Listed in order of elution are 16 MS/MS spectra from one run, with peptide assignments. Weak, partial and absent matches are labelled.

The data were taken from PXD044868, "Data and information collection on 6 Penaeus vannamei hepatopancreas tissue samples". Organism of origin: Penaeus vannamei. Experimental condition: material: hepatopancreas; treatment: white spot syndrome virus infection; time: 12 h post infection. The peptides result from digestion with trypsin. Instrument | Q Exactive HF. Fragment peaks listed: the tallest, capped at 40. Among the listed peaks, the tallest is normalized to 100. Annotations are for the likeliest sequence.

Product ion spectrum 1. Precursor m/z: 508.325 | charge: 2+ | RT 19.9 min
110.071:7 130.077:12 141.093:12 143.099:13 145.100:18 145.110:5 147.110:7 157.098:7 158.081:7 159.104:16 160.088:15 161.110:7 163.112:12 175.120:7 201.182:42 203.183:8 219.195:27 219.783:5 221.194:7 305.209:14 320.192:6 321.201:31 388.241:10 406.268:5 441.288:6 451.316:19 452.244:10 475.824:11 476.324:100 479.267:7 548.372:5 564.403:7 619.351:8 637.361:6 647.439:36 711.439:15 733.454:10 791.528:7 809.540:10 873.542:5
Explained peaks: nothing assigned
Best candidate: none found

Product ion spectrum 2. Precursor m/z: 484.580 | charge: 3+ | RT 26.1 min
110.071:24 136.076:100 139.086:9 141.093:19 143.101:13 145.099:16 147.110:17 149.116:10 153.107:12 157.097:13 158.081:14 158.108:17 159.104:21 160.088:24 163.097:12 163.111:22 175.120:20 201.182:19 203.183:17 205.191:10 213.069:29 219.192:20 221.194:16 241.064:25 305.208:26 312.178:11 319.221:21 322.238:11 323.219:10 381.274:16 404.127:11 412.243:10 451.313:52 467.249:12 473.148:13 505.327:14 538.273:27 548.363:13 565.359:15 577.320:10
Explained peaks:
175.120	y1 +R
312.178	y2 +H
538.273	y4 +PE
505.327	b2 +(itraq8)-TV
110.071	immonium H
136.076	immonium Y
Best candidate: (itraq8)-TVYMDPEHR (confidence 55%)

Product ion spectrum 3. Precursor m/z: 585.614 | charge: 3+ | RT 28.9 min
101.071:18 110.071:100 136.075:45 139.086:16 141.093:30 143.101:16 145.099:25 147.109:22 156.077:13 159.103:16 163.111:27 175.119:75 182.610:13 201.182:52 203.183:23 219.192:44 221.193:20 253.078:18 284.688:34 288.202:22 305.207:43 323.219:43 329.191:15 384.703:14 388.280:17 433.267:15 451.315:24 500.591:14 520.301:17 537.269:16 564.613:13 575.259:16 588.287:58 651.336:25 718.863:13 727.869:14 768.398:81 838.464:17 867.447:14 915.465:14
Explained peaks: nothing assigned
Best candidate: unknown

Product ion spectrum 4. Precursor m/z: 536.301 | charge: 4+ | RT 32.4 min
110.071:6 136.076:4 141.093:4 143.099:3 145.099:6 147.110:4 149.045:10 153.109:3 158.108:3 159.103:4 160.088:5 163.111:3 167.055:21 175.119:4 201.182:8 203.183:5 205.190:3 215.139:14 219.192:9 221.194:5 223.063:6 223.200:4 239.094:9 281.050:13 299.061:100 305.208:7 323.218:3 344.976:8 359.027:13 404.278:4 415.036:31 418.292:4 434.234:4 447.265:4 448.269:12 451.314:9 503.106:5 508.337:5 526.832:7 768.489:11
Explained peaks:
175.119	y1 +R
434.234	y4 +SAT
404.278	b1 +(itraq8)-V
526.832	b4^2 +TDK(itraq8)
Best candidate: (itraq8)-VTDK(itraq8)IN(deam)ELADSATR (confidence 50%) / (itraq8)-VTDK(itraq8)INELADSATR via the M+1 peak (confidence 5%)

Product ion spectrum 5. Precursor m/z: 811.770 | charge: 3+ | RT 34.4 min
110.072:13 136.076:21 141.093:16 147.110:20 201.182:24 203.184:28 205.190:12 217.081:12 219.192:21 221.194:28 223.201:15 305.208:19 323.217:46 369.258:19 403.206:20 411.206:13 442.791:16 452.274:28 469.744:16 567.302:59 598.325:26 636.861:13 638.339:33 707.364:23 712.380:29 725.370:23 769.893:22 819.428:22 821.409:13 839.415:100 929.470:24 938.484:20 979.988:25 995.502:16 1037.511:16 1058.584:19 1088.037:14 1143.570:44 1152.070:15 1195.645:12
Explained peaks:
403.206	y3 +NNR
1143.570	y10
369.258	b1^2 +(itraq8)-K(itraq8)
442.791	b2^2 +F
636.861	b6-18^2
Best candidate: (itraq8)-K(itraq8)FMSSTPTTVNLDNNR (confidence 60%)

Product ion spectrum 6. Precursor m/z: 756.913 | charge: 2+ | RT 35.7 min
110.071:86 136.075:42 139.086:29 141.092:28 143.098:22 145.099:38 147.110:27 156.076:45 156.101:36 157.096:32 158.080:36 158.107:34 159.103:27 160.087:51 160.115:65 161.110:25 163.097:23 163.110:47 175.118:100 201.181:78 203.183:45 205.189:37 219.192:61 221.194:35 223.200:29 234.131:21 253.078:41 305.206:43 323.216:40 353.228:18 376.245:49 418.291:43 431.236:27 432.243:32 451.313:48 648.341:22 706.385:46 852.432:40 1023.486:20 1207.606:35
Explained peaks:
175.118	y1 +R
431.236	y4 +QAG
1023.486	y10
376.245	b1 +(itraq8)-A
Best candidate: (itraq8)-AISFVGSDQAGR via the M+1 peak (confidence 70%)

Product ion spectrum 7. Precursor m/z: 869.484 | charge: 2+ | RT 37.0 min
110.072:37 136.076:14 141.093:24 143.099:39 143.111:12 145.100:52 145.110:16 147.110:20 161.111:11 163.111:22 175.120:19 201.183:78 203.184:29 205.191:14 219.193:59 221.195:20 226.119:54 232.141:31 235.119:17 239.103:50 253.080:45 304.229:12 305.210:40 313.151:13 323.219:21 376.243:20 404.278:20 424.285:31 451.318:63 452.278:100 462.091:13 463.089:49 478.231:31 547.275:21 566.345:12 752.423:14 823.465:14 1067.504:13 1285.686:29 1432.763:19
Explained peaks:
451.318	y1 +K(itraq8)
566.345	y2 +D
752.423	y3 +W
823.465	y4 +A
1285.686	y8
452.278	b1 +(itraq8)-F
424.285	a1
110.072	immonium H
305.210	tag ion
Best candidate: (itraq8)-FPHEVAWDK(itraq8) via the M+1 peak (confidence 99%)
Order taken from the database: P2-V5

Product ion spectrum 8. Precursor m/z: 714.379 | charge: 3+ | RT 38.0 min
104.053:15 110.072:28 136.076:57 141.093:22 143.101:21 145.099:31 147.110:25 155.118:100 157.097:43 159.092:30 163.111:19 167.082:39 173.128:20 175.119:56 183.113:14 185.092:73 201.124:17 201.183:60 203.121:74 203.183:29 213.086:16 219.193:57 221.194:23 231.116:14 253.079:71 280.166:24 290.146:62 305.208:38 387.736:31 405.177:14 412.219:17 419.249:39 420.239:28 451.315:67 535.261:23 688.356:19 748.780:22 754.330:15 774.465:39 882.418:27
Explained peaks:
451.315	y1 +K(itraq8)
774.465	y4 +PPE
387.736	y4^2
420.239	b1 +(itraq8)-D
882.418	b5
104.053	immonium M
159.092	immonium W
Best candidate: (itraq8)-DSM(ox)EVWQVAPPEK(itraq8) via the M+1 peak (confidence 50%)

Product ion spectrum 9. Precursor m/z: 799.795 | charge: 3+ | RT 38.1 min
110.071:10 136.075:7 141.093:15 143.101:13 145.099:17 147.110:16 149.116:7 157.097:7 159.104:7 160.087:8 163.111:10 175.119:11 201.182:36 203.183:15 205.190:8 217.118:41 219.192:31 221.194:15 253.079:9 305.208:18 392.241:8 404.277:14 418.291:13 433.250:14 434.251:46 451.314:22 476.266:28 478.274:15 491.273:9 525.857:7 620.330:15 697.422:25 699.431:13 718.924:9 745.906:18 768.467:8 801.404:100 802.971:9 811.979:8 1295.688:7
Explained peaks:
217.118	y2 +PT
525.857	b4^2
718.924	b8^2
768.467	b9^2 +V
811.979	b10^2 +S
802.971	b10-18^2
Best candidate: (itraq8)-TVK(itraq8)LPSSDVSVGTTVTPT (confidence 85%)
Order taken from the database: T1-L4, P5-D8, V11-T16, P17-T18

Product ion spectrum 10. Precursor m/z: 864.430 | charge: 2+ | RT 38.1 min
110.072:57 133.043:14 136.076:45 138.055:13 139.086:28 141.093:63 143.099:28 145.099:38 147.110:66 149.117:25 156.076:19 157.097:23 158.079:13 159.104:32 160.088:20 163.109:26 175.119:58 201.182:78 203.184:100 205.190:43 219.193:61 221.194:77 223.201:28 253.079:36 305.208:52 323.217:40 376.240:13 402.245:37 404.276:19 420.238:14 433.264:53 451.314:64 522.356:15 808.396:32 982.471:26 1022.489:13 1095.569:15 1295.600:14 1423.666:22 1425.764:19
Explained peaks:
175.119	y1 +R
402.245	y3 +NI
808.396	y6 +QYD
1022.489	y8 +VD
1295.600	y10 +C(cam)I
433.264	b1 +(itraq8)-Q
133.043	immonium C(cam)
136.076	immonium Y
Best candidate: (itraq8)-QC(cam)IVDQYDNIR (confidence 99%)
Order taken from the database: C2-I3, V4-D5, Q6-D8, N9-I10

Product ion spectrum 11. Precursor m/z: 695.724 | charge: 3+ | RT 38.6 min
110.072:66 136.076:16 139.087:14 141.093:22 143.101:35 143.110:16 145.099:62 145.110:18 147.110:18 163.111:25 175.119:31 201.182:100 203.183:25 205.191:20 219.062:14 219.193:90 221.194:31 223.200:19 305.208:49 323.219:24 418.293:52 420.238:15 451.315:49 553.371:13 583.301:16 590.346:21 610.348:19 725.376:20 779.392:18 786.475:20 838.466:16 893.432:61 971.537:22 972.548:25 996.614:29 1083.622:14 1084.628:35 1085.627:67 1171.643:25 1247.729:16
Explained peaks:
786.475	y4
996.614	y6 +PL
779.392	b4
893.432	b5 +N
110.072	immonium H
Best candidate: (itraq8)-MDIDNPVPLPTK(itraq8)H (confidence 70%)

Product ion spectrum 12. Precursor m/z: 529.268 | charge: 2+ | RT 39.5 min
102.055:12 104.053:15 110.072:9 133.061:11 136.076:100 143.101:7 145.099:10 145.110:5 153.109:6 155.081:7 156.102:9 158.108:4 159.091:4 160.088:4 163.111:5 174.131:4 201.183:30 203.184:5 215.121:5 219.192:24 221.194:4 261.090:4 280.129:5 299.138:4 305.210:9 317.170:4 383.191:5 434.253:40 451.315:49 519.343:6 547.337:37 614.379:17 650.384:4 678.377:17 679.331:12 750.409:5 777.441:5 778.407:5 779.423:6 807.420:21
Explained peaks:
133.061	y1 +N
280.129	y2 +F
679.331	b4
778.407	b5 +V
750.409	a5
102.055	immonium E
104.053	immonium M
Best candidate: (itraq8)-GMEGVFN (confidence 30%)

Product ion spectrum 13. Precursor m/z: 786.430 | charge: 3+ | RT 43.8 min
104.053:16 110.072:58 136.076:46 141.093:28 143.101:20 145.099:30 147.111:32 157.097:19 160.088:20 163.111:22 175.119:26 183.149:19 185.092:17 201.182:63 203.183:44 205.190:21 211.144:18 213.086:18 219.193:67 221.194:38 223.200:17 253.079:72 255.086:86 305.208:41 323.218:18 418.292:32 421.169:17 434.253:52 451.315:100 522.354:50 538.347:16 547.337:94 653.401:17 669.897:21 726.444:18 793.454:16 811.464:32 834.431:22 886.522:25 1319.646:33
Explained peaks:
451.315	y1 +K(itraq8)
522.354	y2 +A
653.401	y3 +M
811.464	y5 +GT
434.253	b1 +(itraq8)-E
547.337	b2 +I
886.522	b5 +PLE
793.454	y5-18
104.053	immonium M
Best candidate: (itraq8)-EIPLEN(deam)TTETLGTMAK(itraq8) (confidence 55%) / (itraq8)-EIPLENTTETLGTMAK(itraq8) via the M+1 peak (confidence 30%)

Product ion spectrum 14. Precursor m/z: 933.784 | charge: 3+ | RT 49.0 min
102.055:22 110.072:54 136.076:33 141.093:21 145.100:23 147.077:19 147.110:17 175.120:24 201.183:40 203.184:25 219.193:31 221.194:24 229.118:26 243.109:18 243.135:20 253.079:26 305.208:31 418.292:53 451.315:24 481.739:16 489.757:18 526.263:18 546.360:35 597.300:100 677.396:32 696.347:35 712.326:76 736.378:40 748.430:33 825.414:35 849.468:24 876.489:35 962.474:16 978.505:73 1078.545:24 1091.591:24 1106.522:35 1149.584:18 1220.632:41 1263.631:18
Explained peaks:
175.120	y1 +R
526.263	y4 +YTS
597.300	y5 +A
712.326	y6 +N(deam)
825.414	y7 +L
962.474	y8 +H
481.739	y8^2
1106.522	y10 +GS
736.378	b4
849.468	b5 +L
978.505	b6 +E
1091.591	b7 +L
1220.632	b8 +E
229.118	internal-DL
243.135	internal-LE
102.055	immonium E
110.072	immonium H
136.076	immonium Y
Best candidate: (itraq8)-SQTDLELEVENMGSHLN(deam)AYTSR (confidence 99%)
Order taken from the database: S1-D4, V9-M12, G13-S14, Y19-S21

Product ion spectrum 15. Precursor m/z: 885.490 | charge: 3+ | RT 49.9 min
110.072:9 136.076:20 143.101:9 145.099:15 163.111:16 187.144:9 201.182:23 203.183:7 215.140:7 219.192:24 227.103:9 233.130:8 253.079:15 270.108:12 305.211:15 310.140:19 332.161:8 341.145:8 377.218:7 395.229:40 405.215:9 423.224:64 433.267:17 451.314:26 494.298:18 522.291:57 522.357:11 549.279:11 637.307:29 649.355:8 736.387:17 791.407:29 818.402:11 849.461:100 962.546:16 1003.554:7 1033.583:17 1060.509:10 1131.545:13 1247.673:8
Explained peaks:
649.355	y6
549.279	b2 +(itraq8)-ED
791.407	b4 +IE
1060.509	b7 +PGD
1131.545	b8 +A
1003.554	b13^2
136.076	immonium Y
305.211	tag ion
Best candidate: (itraq8)-EDIEPGDALVTEK(itraq8)PYASVL (confidence 75%)

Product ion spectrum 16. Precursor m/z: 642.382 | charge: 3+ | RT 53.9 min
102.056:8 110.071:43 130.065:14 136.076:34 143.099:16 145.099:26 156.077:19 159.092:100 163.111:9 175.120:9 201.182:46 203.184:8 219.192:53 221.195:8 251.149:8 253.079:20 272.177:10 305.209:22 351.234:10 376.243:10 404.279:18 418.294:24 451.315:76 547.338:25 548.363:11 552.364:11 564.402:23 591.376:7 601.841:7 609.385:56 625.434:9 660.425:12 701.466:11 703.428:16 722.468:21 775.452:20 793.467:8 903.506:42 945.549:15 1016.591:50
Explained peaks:
451.315	y1 +K(itraq8)
552.364	y2 +T
609.385	y3 +G
722.468	y4 +I
418.294	b1 +(itraq8)-L
547.338	b2 +E
660.425	b3 +L
775.452	b4 +D
903.506	b5 +Q
1016.591	b6 +L
591.376	y3-18
102.056	immonium E
159.092	immonium W
305.209	tag ion
Best candidate: (itraq8)-LELDQLWIGTK(itraq8) via the M+1 peak (confidence 99%)
Order taken from the database: none